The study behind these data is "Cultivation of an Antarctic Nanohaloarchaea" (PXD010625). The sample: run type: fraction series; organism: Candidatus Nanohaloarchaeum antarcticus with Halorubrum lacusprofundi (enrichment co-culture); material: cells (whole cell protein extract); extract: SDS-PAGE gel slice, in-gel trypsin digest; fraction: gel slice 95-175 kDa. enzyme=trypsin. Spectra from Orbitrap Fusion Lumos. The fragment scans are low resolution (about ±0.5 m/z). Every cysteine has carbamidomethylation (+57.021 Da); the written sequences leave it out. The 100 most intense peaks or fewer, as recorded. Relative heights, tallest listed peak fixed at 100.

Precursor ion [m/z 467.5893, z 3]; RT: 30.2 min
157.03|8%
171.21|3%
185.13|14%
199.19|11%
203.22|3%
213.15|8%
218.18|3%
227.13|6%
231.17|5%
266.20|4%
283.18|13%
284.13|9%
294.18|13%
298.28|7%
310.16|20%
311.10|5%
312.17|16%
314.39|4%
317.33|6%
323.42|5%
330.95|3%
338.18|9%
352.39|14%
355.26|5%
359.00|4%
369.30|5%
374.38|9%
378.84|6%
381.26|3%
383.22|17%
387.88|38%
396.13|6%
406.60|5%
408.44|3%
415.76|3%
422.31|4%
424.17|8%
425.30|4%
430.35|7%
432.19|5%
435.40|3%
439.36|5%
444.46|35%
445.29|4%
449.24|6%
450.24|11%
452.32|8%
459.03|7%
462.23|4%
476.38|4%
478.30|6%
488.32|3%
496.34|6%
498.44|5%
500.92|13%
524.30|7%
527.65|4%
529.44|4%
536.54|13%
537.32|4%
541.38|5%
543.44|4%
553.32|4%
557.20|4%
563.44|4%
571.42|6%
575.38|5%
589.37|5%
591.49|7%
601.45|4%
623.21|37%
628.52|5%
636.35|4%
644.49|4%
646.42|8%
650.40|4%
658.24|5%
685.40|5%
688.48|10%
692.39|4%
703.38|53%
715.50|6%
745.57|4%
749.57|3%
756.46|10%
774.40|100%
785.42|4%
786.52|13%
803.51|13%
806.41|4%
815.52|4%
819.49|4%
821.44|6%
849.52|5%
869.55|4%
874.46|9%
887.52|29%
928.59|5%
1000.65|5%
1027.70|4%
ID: ETVALIAGGHTFGK (0.99)
Modifications: none
Formula: C63H101N17O19
Calculated mass: 1399.7460 Da
Precursor mass error: +0.1 ppm
Share of listed intensity explained: 41%
Observed mass: 1399.746 Da
Order not fixed by the main ion series: E1-T2, T11-K14
Fragment ions: y4 (452.32), y5 (589.37), y6 (646.42), y7 (703.38), y7++ (352.39), y8 (774.40), y8++ (387.88), y9 (887.52), y9++ (444.46), y10 (1000.65), y10++ (500.92), y11++ (536.54), b2 (231.17), b2-H2O (213.15), b3-H2O (312.17), b4-H2O (383.22)